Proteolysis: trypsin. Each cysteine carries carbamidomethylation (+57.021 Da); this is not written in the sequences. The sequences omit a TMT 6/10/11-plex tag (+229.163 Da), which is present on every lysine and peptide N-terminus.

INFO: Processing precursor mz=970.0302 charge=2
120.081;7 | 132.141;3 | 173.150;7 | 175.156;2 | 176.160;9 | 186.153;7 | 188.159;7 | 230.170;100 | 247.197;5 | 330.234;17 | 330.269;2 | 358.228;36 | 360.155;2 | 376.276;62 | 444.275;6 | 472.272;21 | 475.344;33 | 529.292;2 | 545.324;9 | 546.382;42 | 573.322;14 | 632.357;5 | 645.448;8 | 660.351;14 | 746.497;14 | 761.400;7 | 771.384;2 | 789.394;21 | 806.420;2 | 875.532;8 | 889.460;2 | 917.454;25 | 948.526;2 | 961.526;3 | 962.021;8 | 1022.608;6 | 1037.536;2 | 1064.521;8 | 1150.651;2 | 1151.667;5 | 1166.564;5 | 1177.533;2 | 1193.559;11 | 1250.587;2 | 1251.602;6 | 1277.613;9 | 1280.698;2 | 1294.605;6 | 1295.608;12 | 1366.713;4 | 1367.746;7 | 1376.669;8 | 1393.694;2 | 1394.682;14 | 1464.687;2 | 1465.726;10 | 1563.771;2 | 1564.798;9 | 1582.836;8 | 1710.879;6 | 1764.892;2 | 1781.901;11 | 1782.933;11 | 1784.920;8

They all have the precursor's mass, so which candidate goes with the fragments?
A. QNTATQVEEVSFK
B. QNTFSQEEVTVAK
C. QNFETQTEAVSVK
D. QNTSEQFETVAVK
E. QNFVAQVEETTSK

D, namely QNTSEQFETVAVK. b and y ions that find a matching peak: 5 for A, 11 for B, 5 for C, 16 for D and 4 for E.

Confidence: 0.99
Ions assigned: y1+ 376.28, y2+ 475.34, y3+ 546.38, y4+ 645.45, y5+ 746.50, y6+ 875.53, y7+ 1022.61, b1+ 358.23, b2+ 472.27, b3+ 573.32, b4+ 660.35, b5+ 789.39, b6+ 917.45, b7+ 1064.52, b8+ 1193.56, b9+ 1294.61, y12-NH3+ 1564.80, b5-H2O+ 771.38, a1+ 330.23, a2+ 444.28, a3+ 545.32, a4+ 632.36, a5+ 761.40, a6+ 889.46, precursor-NH3++ 961.53, imm(F) 120.08, cleaved tag 230.17